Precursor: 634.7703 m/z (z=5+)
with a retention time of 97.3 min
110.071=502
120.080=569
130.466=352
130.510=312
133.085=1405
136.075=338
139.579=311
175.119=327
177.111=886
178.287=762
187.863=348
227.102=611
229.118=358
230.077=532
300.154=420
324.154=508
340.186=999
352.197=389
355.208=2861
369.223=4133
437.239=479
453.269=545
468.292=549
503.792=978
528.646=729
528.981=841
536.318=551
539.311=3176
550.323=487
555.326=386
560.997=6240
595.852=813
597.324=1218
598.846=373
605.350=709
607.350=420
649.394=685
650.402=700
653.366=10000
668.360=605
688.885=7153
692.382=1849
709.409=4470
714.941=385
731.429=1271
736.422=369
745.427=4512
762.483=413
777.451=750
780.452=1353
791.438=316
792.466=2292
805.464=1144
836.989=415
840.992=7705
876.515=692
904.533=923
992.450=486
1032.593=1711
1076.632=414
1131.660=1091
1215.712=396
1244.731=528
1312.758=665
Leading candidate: RRLPADPSLALDALPPELLVQVLSHVPPR - very strong
PTMs: none | Elemental formula: C144H241N41O39 | Backbone bonds with an ion: 17 of 28 | Protein: F-box only protein 17 (FBXO17, Q96EF6) | Residues whose order the peaks leave open: R1-D6, P7-L9, P16-L19
Fragment matches: 110.071 immonium H, 175.119 y1, 227.102 int(PE), 229.118 int(LD), 300.154 int(ALD), 324.154 int(PPE), 340.186 int(PEL), 352.197 y3-NH3, 355.208 b6 2+, 369.223 y3, 437.239 int(LPPE), 453.269 int(PELL), 468.292 y4, 503.792 b9 2+, 528.646 y14 3+, 528.981 y14 3+ M+1, 539.311 b10 2+, 550.323 int(PPELL), 560.997 y15 3+, 595.852 b11 2+, 597.324 int(PSLALD), 605.350 y5, 649.394 int(PPELLV), 653.366 b12 2+, 688.885 b13 2+, 692.382 y6, 709.409 b6, 736.422 b14-H2O 2+, 745.427 b14 2+, 792.466 y14 2+, 805.464 y7, 840.992 y15 2+, 904.533 y8, 1032.593 y9, 1131.660 y10

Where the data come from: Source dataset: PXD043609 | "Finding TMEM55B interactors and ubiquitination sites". The sample was prepared from Homo sapiens. The study asks how the lysosomal protein TMEM55B coordinates cellular responses to oxidative stress. GFP-tagged TMEM55B (wild type or the PPXY-motif mutant P66A) was immunoprecipitated from U2OS cells treated with or without sodium arsenite, and the interactors and ubiquitination sites of TMEM55B were identified by mass spectrometry. Sample details: strain: U2OS; material: cells; genotype: overexpression of TMEM55B-GFP; extract: GFP immunoprecipitation, gel bands. The protease used was trypsin. MS/MS on Orbitrap Fusion Lumos, fragmentation by HCD.